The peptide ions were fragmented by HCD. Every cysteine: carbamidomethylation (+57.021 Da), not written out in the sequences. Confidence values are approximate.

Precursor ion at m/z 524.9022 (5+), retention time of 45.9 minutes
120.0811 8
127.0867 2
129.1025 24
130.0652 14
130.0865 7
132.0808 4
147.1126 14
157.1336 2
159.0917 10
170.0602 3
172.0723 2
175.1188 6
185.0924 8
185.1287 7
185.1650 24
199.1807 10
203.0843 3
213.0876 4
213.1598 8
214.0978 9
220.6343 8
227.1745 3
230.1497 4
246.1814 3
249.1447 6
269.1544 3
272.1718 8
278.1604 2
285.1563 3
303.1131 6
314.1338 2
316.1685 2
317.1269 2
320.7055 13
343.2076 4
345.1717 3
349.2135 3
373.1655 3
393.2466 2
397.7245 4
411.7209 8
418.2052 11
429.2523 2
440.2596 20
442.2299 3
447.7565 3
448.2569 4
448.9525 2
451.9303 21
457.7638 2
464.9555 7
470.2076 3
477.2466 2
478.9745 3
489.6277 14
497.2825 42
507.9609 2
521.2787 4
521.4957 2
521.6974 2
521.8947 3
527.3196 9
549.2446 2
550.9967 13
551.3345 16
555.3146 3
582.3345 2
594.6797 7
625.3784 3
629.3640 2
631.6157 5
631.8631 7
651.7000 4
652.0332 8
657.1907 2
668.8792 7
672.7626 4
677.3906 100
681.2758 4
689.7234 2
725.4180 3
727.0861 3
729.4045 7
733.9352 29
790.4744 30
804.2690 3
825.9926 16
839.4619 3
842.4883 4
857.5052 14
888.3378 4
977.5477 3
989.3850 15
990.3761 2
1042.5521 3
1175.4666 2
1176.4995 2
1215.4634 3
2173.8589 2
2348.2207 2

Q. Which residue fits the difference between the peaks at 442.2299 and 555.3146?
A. Between the peaks lies a gap of 113.0847, matching leucine or isoleucine (L/I), for which the residue mass is 113.0841.

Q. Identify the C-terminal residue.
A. That is arginine (R).

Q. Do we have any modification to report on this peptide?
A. No, there is none to report.

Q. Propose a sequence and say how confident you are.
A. PDTKLIGNMALLPIRSQFKGPAPR (99%)

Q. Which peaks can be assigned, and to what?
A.
* 175.1188 = y1
* 272.1718 = y2
* 343.2076 = y3
* 440.2596 = y4
* 220.6343 = y4^2+
* 497.2825 = y5
* 249.1447 = y5^2+
* 625.3784 = y6
* 677.3906 = y12^2+
* 451.9303 = y12^3+
* 733.9352 = y13^2+
* 489.6277 = y13^3+
* 790.4744 = y14^2+
* 527.3196 = y14^3+
* 825.9926 = y15^2+
* 550.9967 = y15^3+
* 594.6797 = y16^3+
* 651.7000 = y18^3+
* 727.0861 = y20^3+
* 213.0876 = b2
* 314.1338 = b3
* 442.2299 = b4
* 555.3146 = b5
* 278.1604 = b5^2+
* 725.4180 = b7
* 839.4619 = b8
* 521.2787 = b10^2+
* 668.8792 = y12-NH3^2+
* 269.1544 = b5-H2O^2+
* 411.7209 = b8-NH3^2+
* 477.2466 = b9-NH3^2+
* 185.0924 = a2
* 521.4957 = precursor-NH3^5+
* 157.1336 = AL-CO internal
* 172.0723 = GN internal
* 185.1287 = AL internal
* 199.1807 = LI-CO internal
* 203.0843 = MA internal
* 227.1745 = LI internal
* 230.1497 = TK internal
* 285.1563 = IGN internal
* 303.1131 = GNM internal
* 316.1685 = MAL internal
* 317.1269 = NMA internal
* 429.2523 = MALL internal
* 582.3345 = PIRSQ internal
* 729.4045 = PIRSQF internal
* 120.0811 = F immonium
* 521.6974 = precursor-NH3^5+ isotope
* 521.8947 = precursor-NH3^5+ 2nd isotope
* 551.3345 = y15^3+ isotope
* 652.0332 = y18^3+ isotope

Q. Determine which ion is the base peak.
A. The m/z 677.3906 peak is y12^2+, meaning the last 12 residues (PIRSQFKGPAPR), charge 2+.

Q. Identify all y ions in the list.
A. y1, y2, y3, y4, y5, y6, y12, y13, y14, y15, y16, y18 and y20.

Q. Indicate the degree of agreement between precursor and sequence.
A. The error is +2.4 ppm, given a calculated m/z of 524.9009.